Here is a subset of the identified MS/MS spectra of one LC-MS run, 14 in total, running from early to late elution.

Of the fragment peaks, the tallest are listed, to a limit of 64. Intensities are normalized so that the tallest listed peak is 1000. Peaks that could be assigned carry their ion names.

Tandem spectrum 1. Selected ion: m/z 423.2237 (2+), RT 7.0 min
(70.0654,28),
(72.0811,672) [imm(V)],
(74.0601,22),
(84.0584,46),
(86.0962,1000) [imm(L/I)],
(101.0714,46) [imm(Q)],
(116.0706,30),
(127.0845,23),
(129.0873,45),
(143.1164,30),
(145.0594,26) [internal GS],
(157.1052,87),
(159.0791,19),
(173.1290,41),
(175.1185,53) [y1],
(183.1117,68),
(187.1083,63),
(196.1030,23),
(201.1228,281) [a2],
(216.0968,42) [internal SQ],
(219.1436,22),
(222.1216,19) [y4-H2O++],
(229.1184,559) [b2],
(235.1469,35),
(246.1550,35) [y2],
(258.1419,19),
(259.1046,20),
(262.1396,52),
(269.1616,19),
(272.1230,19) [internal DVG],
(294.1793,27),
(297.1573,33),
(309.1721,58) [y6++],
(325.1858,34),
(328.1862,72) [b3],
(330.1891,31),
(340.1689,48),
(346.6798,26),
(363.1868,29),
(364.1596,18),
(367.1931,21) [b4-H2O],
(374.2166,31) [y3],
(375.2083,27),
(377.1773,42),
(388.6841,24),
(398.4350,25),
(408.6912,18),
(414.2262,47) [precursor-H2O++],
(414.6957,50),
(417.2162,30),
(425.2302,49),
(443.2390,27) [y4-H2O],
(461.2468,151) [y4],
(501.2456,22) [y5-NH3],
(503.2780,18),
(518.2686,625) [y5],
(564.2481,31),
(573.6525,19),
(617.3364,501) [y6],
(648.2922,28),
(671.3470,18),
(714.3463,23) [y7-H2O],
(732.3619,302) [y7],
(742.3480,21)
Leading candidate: LDVGSQAR [0.99]
PTMs: none
Intensity explained: 78%

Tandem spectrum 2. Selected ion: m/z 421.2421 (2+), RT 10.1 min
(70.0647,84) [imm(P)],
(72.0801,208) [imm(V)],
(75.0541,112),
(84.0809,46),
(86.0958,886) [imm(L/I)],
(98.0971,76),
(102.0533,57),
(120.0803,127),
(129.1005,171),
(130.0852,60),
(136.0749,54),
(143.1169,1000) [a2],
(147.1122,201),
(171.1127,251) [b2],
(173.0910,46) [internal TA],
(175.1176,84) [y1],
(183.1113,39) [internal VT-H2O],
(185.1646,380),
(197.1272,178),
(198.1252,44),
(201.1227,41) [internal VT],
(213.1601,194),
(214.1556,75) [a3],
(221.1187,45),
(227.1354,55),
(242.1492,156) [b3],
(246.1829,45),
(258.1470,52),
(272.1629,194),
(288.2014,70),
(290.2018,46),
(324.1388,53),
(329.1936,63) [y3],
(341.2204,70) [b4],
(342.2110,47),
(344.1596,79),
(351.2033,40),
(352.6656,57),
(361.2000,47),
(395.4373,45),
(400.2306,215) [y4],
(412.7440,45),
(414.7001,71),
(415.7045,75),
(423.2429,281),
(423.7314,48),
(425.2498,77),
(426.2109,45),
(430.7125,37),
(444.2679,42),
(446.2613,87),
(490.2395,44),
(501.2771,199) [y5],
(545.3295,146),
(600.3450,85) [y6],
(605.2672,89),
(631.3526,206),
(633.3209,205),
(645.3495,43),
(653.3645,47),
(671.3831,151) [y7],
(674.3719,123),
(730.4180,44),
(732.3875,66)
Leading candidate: GIAVTAPGR [0.90]
PTMs: none
Intensity explained: 45%

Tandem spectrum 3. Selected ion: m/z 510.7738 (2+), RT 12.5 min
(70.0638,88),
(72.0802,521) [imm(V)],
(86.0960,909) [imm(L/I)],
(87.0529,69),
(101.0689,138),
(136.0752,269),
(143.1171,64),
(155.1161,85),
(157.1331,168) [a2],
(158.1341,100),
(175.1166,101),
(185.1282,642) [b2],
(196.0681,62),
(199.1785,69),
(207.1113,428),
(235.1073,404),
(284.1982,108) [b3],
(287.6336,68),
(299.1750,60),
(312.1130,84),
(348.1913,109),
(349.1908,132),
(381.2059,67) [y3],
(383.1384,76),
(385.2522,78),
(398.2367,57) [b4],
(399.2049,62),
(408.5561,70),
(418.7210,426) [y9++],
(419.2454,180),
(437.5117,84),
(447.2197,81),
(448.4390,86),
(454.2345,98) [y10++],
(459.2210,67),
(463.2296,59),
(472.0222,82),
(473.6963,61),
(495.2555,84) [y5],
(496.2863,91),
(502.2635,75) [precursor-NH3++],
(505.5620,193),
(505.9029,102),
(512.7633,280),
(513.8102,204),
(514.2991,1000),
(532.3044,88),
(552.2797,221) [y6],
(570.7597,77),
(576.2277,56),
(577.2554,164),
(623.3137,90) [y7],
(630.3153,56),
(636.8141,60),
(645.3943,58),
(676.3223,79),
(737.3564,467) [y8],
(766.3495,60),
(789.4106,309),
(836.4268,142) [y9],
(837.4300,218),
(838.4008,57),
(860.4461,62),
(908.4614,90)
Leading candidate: LAVNAGGGSFK [0.99]
PTMs: none
Intensity explained: 38%

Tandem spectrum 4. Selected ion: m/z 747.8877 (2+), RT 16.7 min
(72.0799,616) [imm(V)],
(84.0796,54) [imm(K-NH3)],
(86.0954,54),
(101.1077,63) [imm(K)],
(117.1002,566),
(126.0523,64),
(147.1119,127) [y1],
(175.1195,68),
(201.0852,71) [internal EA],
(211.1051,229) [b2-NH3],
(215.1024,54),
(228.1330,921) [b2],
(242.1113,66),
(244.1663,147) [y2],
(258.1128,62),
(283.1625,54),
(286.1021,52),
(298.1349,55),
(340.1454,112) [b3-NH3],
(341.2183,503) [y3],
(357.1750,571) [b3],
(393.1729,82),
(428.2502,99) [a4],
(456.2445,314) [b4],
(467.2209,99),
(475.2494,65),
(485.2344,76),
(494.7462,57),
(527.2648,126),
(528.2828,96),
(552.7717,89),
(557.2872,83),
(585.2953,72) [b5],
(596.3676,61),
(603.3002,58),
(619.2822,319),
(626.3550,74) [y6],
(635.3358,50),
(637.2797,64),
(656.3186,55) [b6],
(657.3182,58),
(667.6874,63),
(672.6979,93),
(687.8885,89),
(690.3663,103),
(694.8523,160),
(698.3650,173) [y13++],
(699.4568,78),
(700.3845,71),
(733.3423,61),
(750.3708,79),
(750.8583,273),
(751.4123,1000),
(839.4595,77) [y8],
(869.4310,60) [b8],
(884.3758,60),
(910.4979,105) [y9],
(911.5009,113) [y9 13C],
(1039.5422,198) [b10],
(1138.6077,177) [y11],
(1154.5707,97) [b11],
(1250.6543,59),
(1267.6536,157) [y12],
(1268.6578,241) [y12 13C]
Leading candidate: VQEVEANVVADPPK [0.99]
PTMs: none
Intensity explained: 54%

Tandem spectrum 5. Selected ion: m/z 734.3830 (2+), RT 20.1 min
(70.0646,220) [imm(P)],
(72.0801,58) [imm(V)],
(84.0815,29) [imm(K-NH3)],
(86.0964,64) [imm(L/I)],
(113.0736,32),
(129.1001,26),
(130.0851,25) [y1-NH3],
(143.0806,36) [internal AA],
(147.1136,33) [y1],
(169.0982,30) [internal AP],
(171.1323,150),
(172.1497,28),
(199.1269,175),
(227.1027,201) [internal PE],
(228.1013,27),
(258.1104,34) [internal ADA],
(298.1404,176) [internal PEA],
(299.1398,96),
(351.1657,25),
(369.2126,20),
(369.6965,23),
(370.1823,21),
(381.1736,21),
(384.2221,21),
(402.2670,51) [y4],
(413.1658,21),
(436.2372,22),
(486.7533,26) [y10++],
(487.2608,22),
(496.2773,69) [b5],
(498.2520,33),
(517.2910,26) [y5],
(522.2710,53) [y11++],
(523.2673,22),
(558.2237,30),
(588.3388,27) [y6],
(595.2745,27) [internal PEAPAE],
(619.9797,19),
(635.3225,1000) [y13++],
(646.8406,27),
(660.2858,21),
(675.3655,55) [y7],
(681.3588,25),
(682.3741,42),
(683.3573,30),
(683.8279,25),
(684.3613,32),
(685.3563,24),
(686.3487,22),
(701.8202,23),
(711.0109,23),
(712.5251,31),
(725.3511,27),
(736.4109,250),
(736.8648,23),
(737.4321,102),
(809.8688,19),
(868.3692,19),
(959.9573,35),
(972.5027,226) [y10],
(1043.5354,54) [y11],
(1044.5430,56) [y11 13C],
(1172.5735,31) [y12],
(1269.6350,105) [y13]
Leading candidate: VVPEAPAESADAALK [0.99]
PTMs: none
Intensity explained: 62%

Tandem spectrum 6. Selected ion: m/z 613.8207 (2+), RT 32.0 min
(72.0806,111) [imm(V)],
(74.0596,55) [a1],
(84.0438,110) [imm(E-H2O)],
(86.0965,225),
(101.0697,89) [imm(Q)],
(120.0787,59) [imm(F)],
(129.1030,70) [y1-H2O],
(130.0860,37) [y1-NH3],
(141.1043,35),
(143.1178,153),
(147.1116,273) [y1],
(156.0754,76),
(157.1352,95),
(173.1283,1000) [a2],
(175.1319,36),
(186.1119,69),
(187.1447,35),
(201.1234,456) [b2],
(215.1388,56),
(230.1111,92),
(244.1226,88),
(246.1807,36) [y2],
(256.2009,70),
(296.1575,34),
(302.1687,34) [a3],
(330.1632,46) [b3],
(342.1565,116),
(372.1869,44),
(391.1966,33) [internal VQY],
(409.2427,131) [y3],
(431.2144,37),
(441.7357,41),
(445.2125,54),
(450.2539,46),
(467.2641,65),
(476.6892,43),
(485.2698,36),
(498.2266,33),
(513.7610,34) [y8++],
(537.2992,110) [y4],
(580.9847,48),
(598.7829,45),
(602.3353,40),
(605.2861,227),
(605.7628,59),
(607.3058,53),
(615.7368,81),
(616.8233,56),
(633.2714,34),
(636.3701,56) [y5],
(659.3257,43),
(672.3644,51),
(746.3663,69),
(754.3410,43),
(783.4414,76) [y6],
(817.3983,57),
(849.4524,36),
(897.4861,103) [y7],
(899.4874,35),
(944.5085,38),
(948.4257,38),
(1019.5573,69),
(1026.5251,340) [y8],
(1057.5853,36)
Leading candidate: TVENFVQYVK [0.99]
PTMs: none
Intensity explained: 54%

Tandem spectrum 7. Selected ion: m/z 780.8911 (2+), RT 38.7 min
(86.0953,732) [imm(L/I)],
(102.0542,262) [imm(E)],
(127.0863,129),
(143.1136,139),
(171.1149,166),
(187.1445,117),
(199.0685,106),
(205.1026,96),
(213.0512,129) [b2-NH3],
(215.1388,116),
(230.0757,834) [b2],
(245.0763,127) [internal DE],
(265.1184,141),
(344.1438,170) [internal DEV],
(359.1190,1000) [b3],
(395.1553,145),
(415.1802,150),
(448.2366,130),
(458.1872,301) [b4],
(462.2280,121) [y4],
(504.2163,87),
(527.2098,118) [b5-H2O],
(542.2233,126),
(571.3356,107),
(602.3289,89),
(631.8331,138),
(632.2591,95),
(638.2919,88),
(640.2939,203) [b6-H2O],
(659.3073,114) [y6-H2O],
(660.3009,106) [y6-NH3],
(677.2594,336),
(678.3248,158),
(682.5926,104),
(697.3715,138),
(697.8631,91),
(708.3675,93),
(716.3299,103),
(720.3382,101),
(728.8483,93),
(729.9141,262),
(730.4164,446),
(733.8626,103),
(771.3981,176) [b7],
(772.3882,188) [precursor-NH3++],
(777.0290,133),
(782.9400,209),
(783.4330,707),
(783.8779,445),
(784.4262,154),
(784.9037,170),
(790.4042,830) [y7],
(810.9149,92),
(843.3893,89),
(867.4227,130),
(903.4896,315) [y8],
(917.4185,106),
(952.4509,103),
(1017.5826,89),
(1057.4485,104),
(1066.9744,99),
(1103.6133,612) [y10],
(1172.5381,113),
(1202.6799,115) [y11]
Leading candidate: NDEVSLIINTTEGR [0.90]
PTMs: none
Intensity explained: 48%

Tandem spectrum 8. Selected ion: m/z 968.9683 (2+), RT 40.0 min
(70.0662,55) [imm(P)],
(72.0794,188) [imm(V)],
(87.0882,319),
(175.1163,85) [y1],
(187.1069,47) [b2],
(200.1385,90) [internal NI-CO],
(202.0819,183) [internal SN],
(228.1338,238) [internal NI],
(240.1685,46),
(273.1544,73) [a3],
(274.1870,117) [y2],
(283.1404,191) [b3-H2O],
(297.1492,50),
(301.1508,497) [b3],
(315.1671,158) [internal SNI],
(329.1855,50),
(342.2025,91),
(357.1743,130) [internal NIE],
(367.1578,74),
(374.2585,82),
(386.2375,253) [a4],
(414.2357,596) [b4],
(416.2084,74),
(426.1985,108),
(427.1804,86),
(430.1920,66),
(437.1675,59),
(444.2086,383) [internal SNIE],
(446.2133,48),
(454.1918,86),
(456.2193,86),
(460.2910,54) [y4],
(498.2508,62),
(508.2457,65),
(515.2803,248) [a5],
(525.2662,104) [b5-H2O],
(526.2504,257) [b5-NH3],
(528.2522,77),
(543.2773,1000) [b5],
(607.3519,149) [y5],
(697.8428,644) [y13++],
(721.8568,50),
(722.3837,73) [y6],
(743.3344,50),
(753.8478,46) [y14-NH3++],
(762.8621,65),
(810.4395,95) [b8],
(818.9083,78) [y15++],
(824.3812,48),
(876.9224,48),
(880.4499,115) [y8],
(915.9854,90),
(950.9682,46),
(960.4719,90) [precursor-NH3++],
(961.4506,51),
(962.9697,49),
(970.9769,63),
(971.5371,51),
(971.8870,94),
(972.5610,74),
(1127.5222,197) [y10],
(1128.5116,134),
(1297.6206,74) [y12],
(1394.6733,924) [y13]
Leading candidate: VSNIEPGLC[Carbamidomethyl]SGTDFSVVR [0.99]
PTMs: carbamidomethylation on C9
Intensity explained: 75%

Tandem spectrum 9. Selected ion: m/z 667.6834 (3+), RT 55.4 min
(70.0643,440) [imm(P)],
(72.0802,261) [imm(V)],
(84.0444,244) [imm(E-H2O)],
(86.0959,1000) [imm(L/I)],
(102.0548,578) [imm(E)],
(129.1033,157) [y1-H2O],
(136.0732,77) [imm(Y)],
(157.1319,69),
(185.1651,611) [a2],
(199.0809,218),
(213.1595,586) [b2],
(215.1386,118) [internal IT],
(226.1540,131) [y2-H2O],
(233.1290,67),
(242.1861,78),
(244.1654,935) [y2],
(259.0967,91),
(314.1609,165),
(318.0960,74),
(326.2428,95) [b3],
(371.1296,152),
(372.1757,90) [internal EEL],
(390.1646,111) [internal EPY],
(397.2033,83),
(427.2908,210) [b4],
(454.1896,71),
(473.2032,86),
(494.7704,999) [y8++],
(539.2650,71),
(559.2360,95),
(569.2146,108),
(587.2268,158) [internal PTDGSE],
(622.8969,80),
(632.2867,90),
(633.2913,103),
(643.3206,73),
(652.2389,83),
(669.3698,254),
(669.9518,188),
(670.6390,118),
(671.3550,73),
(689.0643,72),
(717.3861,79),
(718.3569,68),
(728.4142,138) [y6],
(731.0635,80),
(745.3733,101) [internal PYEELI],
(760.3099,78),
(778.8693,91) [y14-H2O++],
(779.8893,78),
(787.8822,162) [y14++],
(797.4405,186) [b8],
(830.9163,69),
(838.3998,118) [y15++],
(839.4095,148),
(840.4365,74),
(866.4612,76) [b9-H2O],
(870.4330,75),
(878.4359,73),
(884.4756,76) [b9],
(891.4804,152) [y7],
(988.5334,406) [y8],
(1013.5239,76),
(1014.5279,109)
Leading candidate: LVITPTDGSEPYEELIPK [0.99]
PTMs: none
Intensity explained: 70%

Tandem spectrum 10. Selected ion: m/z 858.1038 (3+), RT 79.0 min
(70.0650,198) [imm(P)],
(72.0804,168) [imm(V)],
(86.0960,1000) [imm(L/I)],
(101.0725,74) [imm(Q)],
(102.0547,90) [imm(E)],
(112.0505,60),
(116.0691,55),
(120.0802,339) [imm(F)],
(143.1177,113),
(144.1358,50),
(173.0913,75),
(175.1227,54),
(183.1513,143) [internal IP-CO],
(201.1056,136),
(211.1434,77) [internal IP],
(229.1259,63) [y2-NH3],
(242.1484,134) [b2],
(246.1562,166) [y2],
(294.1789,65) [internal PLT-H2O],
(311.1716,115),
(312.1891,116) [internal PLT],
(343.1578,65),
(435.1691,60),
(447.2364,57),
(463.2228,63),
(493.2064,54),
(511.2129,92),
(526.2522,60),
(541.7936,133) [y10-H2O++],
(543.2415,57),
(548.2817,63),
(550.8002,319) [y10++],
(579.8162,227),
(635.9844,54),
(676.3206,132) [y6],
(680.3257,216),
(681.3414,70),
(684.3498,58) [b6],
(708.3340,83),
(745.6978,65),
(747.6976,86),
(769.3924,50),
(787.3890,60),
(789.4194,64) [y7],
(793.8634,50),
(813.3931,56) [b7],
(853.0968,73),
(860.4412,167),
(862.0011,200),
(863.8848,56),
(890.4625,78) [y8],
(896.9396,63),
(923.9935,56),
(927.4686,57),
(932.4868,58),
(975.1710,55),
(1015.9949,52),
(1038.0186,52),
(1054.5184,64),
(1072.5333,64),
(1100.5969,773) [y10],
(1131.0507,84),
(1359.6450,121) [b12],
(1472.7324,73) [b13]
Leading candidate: LQELEAELGDNFIPLTLDVTDAR [0.90]
PTMs: none
Intensity explained: 57%

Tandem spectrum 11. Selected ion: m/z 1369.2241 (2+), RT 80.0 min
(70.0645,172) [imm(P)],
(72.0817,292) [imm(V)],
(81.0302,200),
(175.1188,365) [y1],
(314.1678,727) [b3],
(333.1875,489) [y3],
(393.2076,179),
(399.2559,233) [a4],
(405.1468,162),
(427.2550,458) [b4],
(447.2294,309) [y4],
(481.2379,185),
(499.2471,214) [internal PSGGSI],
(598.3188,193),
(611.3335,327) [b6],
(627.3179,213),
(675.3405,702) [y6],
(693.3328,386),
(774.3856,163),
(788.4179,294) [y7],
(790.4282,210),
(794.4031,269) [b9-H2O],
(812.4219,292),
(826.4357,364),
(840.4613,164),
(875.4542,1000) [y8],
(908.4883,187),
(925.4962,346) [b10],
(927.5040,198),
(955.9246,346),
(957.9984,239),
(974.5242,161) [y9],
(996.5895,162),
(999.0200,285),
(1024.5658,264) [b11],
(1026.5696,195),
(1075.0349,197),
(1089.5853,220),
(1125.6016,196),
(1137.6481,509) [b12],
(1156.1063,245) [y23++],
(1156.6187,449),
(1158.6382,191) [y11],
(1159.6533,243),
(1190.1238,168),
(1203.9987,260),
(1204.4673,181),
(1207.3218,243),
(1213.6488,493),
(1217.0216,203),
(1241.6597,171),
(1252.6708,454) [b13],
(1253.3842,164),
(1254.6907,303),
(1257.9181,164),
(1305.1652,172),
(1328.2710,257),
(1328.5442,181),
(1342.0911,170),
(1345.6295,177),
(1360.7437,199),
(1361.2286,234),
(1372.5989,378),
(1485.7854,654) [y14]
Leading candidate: VVDLPSGGSIVIDPTEALVSIDINSAR [0.99]
PTMs: none
Intensity explained: 47%

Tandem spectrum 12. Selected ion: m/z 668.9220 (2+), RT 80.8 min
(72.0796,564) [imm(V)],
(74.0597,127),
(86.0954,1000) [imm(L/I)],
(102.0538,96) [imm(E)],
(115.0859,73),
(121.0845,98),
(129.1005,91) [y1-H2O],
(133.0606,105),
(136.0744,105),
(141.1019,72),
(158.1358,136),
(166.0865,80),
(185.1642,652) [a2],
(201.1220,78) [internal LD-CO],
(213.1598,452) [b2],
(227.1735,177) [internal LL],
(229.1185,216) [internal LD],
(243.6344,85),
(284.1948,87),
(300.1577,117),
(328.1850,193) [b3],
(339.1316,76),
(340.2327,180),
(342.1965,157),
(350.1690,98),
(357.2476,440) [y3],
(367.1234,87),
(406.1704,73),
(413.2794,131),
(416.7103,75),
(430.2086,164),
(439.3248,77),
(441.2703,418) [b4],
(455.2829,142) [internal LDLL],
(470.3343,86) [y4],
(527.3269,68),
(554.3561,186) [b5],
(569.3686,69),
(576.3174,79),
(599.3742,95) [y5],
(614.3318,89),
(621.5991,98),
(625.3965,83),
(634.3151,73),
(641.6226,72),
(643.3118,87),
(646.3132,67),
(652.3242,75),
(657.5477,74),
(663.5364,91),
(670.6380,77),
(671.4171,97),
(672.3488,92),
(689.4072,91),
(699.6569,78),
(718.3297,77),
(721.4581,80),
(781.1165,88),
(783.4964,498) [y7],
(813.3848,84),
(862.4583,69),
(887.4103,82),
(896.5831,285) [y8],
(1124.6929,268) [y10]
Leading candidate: VLDLLLAELPLK [0.99]
PTMs: none
Intensity explained: 59%

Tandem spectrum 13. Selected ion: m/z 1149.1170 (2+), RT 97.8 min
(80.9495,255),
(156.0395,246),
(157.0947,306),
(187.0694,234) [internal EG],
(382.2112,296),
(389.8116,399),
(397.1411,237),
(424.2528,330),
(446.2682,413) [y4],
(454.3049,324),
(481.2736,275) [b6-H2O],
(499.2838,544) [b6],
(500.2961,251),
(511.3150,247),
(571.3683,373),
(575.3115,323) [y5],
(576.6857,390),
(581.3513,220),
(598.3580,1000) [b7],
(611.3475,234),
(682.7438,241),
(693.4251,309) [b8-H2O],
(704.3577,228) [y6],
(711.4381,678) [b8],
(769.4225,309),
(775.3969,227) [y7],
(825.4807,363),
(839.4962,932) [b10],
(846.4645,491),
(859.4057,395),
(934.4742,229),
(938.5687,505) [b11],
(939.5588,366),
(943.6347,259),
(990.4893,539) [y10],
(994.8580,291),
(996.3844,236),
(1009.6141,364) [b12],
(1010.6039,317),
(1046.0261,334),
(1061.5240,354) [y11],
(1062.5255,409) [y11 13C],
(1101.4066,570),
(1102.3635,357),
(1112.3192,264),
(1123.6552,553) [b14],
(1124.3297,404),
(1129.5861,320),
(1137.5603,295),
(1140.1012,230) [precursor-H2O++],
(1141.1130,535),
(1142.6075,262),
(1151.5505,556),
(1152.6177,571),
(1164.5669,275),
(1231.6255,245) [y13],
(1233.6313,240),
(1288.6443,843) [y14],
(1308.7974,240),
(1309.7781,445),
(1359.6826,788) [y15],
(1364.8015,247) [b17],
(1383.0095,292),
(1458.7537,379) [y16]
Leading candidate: GSIVAAVIGAVAGGLAGSAAEEGLTR [0.99]
PTMs: none
Intensity explained: 44%

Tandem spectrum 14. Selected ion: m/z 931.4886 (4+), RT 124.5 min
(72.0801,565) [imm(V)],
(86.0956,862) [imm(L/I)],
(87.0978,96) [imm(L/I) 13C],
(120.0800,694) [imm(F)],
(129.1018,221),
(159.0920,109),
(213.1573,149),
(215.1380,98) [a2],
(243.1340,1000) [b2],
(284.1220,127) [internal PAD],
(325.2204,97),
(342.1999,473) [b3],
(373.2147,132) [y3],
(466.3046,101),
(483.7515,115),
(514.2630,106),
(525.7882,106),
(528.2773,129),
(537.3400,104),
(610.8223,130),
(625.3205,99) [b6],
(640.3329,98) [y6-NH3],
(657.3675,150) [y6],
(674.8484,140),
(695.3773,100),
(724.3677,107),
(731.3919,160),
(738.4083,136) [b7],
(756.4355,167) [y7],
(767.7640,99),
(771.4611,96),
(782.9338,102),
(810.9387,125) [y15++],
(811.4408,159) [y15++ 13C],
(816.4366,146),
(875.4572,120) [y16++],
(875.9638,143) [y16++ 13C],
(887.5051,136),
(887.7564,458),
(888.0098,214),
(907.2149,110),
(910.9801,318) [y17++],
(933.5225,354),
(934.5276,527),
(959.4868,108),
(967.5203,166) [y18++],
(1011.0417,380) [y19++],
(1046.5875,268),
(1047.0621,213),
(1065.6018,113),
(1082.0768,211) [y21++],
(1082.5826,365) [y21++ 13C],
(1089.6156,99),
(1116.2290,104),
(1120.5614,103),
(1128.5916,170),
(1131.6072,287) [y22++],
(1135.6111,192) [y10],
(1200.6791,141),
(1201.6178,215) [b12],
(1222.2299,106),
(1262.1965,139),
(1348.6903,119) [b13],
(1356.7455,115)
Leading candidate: IEVPADISSAAFFLVAASIAEGSELVLEHVGINPTR [0.90]
PTMs: none
Intensity explained: 56%

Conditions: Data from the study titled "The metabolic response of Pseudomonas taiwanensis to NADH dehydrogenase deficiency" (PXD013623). Origin (species): Pseudomonas taiwanensis. Proteins were proteolysed with trypsin. Instrument = 6550 iFunnel Q-TOF LC/MS.